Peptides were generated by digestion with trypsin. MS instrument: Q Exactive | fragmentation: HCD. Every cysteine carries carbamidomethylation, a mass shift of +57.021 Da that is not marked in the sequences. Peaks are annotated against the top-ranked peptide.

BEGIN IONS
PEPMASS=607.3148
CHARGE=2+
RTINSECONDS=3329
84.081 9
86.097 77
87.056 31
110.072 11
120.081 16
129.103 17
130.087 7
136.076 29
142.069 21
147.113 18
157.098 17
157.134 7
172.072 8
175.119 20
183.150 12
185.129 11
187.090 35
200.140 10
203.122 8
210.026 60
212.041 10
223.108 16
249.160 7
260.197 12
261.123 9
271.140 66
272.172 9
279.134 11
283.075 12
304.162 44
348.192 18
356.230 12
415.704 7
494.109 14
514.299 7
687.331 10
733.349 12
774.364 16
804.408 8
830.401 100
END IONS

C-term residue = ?
R (arginine).

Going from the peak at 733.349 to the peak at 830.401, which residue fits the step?
The interval measures 97.052 and matches proline (P), residue mass 97.053.

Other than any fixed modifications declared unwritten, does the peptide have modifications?
None to report.

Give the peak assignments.
175.119 is y1 +R | 304.162 is y2 +E | 733.349 is y6 | 830.401 is y7 +P | 415.704 is y7++ | 157.098 is b2 +VG | 271.140 is b3 +N | 129.103 is a2 | 172.072 is int. GN | 86.097 is Imm-L/I | 87.056 is Imm-N

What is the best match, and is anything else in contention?
VGNLPSNIDER (prob. 99%)

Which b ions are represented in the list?
b2 and b3.

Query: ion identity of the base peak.
The peak at m/z 830.401 is the ion y7, which here means the last 7 residues (PSNIDER), charge 1+.

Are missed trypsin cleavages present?
Zero.

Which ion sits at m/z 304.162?
The m/z 304.162 peak is y2, meaning the last 2 residues (ER), charge 1+.